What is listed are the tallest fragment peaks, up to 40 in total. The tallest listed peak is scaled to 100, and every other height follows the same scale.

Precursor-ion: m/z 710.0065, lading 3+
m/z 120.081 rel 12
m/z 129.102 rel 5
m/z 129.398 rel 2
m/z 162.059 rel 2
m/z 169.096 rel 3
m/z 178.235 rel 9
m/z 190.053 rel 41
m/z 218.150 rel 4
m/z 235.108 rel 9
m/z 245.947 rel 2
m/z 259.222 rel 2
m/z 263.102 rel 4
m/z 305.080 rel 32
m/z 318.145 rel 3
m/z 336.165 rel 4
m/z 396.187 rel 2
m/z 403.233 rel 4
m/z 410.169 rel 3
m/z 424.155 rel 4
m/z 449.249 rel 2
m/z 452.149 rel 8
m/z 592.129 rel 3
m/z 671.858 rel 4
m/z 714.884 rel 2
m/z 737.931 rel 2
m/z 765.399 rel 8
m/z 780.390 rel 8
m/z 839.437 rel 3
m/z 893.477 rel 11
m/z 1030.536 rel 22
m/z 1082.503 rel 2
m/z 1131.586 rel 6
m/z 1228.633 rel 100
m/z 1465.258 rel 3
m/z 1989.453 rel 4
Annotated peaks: 120.081 is imm F; 129.102 is y1-H2O; 162.059 is a1; 190.053 is b1; 218.150 is y2; 235.108 is int(DF-CO); 263.102 is int(DF); 305.080 is b2; 336.165 is int(PTH); 403.233 is y4; 410.169 is int(DFF); 424.155 is a3; 449.249 is int(IPTH); 452.149 is b3; 714.884 is y13^2+; 765.399 is y14^2+; 780.390 is y7; 893.477 is y8; 1030.536 is y9; 1131.586 is y10; 1228.633 is y11
Top candidate: (+42.01)-M(+15.99)DFFTSIPTHIDYVGQAK
Est. probability: 99%
Theoretical neutral mass: 2126.9983 Da | Error: -0.3 ppm | Matched intensity: 87% | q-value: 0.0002

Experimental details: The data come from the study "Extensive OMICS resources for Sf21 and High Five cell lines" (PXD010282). The study covers Spodoptera frugiperda and Trichoplusia ni. The protein sample was treated with trypsin for digestion. Where isotope peaks gave a fragment's charge, it was converted to its singly charged m/z.